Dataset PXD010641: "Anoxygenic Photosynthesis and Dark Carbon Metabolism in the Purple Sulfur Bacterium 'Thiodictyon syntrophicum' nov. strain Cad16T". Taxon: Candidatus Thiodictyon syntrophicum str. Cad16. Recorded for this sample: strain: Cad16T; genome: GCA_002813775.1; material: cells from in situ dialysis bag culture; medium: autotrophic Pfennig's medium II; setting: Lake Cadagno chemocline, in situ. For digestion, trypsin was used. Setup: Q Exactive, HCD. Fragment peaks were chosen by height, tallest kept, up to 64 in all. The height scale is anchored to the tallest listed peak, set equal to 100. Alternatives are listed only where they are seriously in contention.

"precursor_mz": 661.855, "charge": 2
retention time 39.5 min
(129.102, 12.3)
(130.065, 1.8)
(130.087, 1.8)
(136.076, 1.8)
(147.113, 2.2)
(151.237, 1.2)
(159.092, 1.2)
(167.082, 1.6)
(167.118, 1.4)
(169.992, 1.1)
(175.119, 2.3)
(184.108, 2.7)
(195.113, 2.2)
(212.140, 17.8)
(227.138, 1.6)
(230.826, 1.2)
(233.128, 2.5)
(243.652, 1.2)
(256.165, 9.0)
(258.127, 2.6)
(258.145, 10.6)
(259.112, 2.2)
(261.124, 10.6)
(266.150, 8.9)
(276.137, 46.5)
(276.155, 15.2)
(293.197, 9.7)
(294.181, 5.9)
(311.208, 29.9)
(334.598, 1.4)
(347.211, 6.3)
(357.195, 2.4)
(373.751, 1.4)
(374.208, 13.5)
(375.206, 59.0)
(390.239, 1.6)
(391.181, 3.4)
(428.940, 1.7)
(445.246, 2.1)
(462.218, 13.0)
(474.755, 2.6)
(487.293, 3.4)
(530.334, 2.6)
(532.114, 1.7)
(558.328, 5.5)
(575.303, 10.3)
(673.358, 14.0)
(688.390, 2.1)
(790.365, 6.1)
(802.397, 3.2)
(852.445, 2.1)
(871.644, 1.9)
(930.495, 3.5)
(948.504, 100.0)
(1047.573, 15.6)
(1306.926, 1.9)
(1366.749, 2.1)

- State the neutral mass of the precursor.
  It comes to 1321.695 Da, via (m/z − 1.00728) × 2.

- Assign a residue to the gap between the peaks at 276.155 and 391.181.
  A gap of 115.026 fits aspartate (D), residue mass 115.027.

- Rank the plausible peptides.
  {"M[Oxidation]KVPYLLADEK": 0.99}

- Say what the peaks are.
  y1-H2O at 129.10, y1-NH3 at 130.09, imm. Y at 136.08, y1 at 147.11, b2-CH4SO at 212.14, internal-PY-CO at 233.13, b2-H2O at 258.13, y2-H2O at 258.15, b2-NH3 at 259.11, internal-PY at 261.12, b2 at 276.14, y2 at 276.16, b3-CH4SO at 311.21, a3 at 347.21, b3-H2O at 357.20, internal-PYL at 374.21, b3 at 375.21, internal-YLL at 390.24, y3 at 391.18, y4 at 462.22, y8++ at 474.76, internal-PYLL at 487.29, internal-PYLLA at 558.33, y5 at 575.30, internal-PYLLAD at 673.36, y6 at 688.39, y8-H2O at 930.50, y8 at 948.50

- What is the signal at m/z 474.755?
  m/z 474.755, ion y8++, the last 8 residues (PYLLADEK), charge 2+.